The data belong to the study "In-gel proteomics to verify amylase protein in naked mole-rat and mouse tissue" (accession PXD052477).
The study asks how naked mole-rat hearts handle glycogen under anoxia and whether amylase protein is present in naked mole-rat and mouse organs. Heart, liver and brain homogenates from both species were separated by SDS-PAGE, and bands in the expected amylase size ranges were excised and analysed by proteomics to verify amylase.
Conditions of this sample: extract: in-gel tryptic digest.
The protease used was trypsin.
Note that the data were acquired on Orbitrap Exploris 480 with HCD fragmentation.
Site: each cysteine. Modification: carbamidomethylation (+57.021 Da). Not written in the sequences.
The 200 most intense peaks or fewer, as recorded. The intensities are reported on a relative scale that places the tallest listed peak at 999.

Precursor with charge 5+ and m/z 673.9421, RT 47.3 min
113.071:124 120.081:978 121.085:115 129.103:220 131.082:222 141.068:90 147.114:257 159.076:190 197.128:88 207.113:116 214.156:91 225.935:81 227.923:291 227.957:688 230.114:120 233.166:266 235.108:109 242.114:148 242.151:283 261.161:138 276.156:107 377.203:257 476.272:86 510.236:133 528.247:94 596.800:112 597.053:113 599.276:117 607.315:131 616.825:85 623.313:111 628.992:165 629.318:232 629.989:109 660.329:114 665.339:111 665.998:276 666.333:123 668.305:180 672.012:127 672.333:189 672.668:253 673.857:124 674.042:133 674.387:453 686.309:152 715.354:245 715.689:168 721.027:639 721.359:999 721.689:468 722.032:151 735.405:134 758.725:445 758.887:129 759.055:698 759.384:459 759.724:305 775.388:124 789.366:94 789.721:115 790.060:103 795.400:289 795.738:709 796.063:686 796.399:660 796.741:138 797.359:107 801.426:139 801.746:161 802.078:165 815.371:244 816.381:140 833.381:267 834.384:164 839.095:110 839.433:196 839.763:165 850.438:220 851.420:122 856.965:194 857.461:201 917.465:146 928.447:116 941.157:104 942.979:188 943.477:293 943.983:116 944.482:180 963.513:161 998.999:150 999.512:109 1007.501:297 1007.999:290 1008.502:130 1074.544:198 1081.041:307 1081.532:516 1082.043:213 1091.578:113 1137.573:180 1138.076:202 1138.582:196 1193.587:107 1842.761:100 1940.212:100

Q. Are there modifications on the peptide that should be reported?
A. None.

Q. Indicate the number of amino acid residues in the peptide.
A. 30 residues in total.

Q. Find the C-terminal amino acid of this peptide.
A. K, lysine.

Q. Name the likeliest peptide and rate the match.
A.
1. GTTGTQASFLQLFEGDHQKVEQLDKMVTEK (firm)

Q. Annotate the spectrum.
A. 120.08: F immonium, 121.09: F immonium isotope, 129.10: y1-H2O, 131.08: a2, 141.07: b2-H2O, 147.11: y1, 159.08: b2, 207.11: int. SF-CO, 214.16: int. LQ-CO, 230.11: int. TQ, 233.17: int. FL-CO, 235.11: int. SF, 242.11: b3-H2O, 242.15: int. LQ, 261.16: int. FL, 276.16: y2, 377.20: y3, 476.27: y4, 528.25: b6-H2O, 599.28: b7-H2O, 607.32: y5, 628.99: y16+++, 672.01: y17+++, 686.31: b8-H2O, 721.03: y18+++, 721.36: y18+++ isotope, 721.69: y18+++ 2nd isotope, 735.41: y6, 758.73: y19+++, 759.06: y19+++ isotope, 759.38: y19+++ 2nd isotope, 759.72: y19+++ 3rd isotope, 833.38: b9-H2O, 834.38: b9-H2O isotope, 839.10: y21+++, 839.43: b23+++, 839.76: b23+++ isotope, 850.44: y7, 856.97: y14++, 857.46: y14++ isotope, 942.98: y16++, 943.48: y16++ isotope, 943.98: y16++ 2nd isotope, 944.48: y16++ 3rd isotope, 963.51: y8, 999.00: y17-NH3++, 1007.50: y17++, 1008.00: y17++ isotope, 1008.50: y17++ 2nd isotope, 1074.54: y9-NH3, 1081.04: y18++, 1091.58: y9, 1137.57: y19++, 1138.08: y19++ isotope, 1138.58: y19++ 2nd isotope, 1193.59: b22-NH3++

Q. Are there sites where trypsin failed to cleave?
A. Number missed: 2, directly after K19 and K25.

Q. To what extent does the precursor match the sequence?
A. The m/z should be 673.9395 in theory, so the error is +3.9 ppm.

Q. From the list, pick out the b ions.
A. b2 and b23.

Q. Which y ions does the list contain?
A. y1, y2, y3, y4, y5, y6, y7, y8, y9, y14, y16, y17, y18, y19 and y21.